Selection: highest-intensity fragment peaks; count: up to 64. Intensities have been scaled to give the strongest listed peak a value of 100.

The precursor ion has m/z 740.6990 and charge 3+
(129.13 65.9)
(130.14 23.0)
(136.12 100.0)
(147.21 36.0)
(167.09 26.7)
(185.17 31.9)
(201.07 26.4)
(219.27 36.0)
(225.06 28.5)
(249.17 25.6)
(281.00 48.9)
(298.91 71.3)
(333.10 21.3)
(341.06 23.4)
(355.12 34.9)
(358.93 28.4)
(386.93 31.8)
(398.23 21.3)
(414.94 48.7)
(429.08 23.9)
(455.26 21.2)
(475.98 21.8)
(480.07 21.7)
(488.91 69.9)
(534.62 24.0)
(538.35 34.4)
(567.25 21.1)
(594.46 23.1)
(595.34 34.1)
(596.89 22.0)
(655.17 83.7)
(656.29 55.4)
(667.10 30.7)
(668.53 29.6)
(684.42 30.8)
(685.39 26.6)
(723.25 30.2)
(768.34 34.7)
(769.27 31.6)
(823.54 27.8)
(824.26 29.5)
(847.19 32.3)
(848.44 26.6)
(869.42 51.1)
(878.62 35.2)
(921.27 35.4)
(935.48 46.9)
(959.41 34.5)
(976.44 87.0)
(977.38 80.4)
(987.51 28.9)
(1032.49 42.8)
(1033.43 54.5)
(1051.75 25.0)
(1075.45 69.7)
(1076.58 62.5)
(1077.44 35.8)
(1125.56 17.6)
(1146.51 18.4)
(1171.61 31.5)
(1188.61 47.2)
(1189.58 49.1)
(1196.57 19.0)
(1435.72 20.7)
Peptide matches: {"PSRVEDYEVLYTIGSGSYGK": 0.99}
Mods: none; Chemical formula: C99H150N24O34; Share of listed intensity explained: 36%; Observed mass: 2219.075 Da
Annotated peaks:
y1-H2O 129.13
immonium Y 136.12
y1 147.21
b2-H2O 167.09
b2 185.17
b3 341.06
b8(2+) 488.91
b9(2+) 538.35
y7 655.17
b6 684.42
y8 768.34
y9 869.42
b8-NH3 959.41
b8 976.44
y10 1032.49
b9 1075.45
b10 1188.61

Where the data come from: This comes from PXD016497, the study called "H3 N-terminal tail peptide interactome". The sample was prepared from Xenopus laevis. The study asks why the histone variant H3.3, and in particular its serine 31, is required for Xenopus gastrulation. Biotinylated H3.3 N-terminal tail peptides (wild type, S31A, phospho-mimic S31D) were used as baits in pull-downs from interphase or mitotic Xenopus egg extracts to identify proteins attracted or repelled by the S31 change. The sample: material: egg extract; extract: biotinylated H3.3 N-terminal tail peptide pull-down, streptavidin beads. Digested with trypsin. Run on Orbitrap Fusion, fragmented with HCD. Expect fragment mass errors of up to 0.5 m/z.